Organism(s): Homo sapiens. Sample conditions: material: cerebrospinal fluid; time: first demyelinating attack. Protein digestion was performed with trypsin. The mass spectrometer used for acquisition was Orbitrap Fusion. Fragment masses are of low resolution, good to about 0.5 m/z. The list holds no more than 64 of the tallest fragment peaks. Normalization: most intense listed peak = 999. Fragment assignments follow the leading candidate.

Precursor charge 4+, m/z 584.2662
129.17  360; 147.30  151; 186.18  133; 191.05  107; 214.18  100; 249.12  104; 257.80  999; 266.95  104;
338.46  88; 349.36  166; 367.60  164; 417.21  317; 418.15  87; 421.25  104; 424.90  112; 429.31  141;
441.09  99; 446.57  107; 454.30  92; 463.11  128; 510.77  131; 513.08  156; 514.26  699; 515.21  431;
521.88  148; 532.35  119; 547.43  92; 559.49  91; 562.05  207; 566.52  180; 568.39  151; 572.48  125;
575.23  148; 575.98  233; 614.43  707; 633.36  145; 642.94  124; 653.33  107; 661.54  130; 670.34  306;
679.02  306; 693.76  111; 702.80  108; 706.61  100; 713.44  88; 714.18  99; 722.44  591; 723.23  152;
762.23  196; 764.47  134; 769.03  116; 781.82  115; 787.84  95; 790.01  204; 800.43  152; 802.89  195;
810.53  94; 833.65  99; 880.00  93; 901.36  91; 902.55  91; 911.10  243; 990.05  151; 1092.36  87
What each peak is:
ion	m/z
y4+	417.21
y5+	514.26
y5++	257.80
y11++	614.43
y12++	679.02
y13++	722.44
y16++	880.00
y18++	990.05
b5+	575.98
b6+	633.36
b7+	762.23
b14++	790.01
b16++	911.10
y2-H2O+	214.18
a2+	191.05
y4+ 13C	418.15
Assignment: M[Oxidation]AHGYGEESEEERGLEPGKGR
Match confidence: very strong, 99%
Next best: none
Mods: oxidation on M1 | Calculated mass: 2333.0342 Da | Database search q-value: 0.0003 | Source protein: Secretogranin-1 (CHGB, P05060) | Residues: 397-417 | Neutral mass: 2333.036 Da